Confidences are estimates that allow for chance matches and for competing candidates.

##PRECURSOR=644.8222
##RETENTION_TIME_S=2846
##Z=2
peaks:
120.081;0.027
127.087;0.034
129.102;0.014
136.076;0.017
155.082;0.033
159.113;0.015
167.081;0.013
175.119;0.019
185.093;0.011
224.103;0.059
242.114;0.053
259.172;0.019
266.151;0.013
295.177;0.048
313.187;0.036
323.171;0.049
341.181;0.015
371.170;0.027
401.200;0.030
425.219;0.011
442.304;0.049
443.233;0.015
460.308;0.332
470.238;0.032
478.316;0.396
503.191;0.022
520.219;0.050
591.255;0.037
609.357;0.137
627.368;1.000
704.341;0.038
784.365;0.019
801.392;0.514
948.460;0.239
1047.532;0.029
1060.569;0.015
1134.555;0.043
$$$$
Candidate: unknown
Observed mass: 1287.630 Da

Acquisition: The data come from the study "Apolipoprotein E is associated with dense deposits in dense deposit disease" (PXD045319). The biological source of the sample is Homo sapiens. Sample conditions: material: laser-microdissected glomeruli (FFPE kidney biopsy). The peptides come from proteins digested with trypsin.